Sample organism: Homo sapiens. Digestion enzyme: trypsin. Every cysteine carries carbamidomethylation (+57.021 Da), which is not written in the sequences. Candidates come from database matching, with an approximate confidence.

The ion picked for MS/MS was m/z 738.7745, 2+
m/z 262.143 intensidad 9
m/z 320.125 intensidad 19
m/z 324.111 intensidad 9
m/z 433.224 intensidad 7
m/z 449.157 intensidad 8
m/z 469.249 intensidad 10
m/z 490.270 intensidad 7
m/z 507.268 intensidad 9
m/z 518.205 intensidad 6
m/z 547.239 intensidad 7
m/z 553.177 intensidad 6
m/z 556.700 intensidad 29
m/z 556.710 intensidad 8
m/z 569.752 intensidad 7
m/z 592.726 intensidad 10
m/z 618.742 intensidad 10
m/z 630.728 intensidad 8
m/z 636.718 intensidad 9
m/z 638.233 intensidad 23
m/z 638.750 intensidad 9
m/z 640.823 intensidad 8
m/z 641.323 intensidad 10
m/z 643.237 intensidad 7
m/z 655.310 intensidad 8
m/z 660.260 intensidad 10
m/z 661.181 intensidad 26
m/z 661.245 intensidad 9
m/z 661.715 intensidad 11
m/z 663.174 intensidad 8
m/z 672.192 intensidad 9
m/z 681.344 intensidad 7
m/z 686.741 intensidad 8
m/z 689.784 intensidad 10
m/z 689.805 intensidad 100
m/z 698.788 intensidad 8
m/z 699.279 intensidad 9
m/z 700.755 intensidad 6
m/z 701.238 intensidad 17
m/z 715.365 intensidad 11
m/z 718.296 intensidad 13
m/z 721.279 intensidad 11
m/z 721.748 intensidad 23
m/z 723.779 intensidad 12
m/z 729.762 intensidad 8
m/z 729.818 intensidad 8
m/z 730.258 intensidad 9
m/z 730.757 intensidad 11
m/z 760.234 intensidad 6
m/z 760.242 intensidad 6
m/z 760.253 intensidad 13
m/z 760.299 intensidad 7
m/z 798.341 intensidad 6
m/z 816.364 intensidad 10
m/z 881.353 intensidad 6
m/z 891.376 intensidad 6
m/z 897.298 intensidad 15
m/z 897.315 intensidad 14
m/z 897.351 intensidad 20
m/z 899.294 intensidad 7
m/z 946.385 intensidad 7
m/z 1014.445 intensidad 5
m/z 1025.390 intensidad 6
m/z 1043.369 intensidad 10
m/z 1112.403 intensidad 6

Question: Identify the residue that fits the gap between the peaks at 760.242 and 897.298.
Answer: The interval measures 137.056 and matches histidine (H), residue mass 137.059.

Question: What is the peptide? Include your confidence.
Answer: SNYSQHVY[+79.9663]Y[+79.9663]R (almost certain, 99%)

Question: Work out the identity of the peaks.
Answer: 556.700 = y7^2+, 661.181 = y3, 638.233 = y8^2+, 897.298 = y5, 730.757 = p-NH3^2+ iso1, 689.784 = p-H3PO4^2+, 816.364 = b7, 699.279 = b6-H2O, 730.258 = p-NH3^2+, 686.741 = y9-NH3^2+, 449.157 = y5^2+, 729.762 = p-H2O^2+, 798.341 = b7-H2O, 760.242 = y4, 1112.403 = y7